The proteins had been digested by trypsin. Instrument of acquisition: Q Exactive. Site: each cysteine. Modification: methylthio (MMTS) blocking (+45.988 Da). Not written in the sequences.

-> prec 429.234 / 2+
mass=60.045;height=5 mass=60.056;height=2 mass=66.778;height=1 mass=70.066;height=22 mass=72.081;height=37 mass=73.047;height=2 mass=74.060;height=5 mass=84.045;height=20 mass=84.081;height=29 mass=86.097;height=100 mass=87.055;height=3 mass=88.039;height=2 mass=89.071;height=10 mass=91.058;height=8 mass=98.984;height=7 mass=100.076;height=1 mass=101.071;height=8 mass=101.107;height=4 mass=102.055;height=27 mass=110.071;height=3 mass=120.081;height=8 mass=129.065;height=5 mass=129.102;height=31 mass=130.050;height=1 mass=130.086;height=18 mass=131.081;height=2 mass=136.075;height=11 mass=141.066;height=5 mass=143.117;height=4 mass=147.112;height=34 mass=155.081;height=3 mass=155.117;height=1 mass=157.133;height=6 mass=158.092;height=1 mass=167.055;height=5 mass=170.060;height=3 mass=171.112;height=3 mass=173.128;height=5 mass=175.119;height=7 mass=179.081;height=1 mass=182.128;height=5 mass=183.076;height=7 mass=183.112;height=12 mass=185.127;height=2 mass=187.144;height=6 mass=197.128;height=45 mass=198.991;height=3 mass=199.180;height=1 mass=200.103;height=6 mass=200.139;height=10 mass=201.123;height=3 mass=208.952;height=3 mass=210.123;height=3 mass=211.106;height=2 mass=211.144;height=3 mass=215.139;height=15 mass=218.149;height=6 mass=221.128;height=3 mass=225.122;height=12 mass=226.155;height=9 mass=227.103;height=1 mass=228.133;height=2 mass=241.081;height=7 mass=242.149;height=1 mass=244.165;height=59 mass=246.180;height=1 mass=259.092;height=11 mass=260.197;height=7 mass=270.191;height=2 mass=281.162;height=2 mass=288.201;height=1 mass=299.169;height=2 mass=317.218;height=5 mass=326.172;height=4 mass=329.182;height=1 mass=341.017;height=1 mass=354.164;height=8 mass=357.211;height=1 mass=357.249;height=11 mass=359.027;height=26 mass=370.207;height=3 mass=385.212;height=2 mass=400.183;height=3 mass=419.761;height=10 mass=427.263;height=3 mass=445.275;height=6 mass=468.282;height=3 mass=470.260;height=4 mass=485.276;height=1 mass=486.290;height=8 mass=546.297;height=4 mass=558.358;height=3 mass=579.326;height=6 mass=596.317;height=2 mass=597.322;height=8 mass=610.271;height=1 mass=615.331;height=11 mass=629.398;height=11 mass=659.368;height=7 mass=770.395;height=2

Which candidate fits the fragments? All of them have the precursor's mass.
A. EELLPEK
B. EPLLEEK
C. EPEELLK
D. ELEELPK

Best fit: D
Ion types: b and y; matched: 3 for A, 2 for B, 3 for C and 5 for D.

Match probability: 0.99
Annotation: immonium P at 70.066, immonium E-H2O at 84.045, immonium K-NH3 at 84.081, immonium L/I at 86.097, immonium K at 101.107, a1 at 102.055, y1-H2O at 129.102, y1-NH3 at 130.086, y1 at 147.112, a2 at 215.139, b2-H2O at 225.122, y2-H2O at 226.155, y2 at 244.165, b3-H2O at 354.164, y3 at 357.249, y4-H2O at 468.282, y4 at 486.290, y5-H2O at 597.322, y5 at 615.331
Probable second peptide in the scan: QVAIQGIK, charge 2, m/z 428.77; its peaks: b2 at 228.133, y2 at 260.197, b3 at 299.169, y3 at 317.218, y4 at 445.275, y5 at 558.358, y6 at 629.398